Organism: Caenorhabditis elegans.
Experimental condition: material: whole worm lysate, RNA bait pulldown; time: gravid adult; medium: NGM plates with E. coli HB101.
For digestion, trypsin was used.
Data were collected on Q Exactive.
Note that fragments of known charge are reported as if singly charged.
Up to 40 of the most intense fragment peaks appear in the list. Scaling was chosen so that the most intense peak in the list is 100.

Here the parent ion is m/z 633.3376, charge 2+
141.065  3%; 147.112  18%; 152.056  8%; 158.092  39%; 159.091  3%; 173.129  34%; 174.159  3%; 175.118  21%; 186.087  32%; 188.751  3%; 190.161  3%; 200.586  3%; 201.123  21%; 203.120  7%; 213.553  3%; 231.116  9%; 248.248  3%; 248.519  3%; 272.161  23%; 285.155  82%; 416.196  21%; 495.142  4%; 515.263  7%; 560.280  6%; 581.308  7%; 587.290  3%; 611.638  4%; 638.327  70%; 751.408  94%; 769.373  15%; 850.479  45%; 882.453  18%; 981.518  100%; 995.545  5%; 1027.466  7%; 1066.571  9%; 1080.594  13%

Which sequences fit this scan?
1. NAVMVLGSGVYR (0.99)

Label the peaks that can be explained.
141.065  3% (?); 147.112  18% (?); 152.056  8% (?); 158.092  39% (a(2)); 159.091  3% (?); 173.129  34% (?); 174.159  3% (?); 175.118  21% (y(1)); 186.087  32% (b(2)); 188.751  3% (?); 190.161  3% (?); 200.586  3% (?); 201.123  21% (?); 203.120  7% (internal VM-CO); 213.553  3% (?); 231.116  9% (internal VM); 248.248  3% (?); 248.519  3% (?); 272.161  23% (?); 285.155  82% (b(3)); 416.196  21% (b(4)); 495.142  4% (?); 515.263  7% (b(5)); 560.280  6% (?); 581.308  7% (y(5)); 587.290  3% (?); 611.638  4% (?); 638.327  70% (y(6)); 751.408  94% (y(7)); 769.373  15% (?); 850.479  45% (y(8)); 882.453  18% (?); 981.518  100% (y(9)); 995.545  5% (?); 1027.466  7% (?); 1066.571  9% (?); 1080.594  13% (y(10))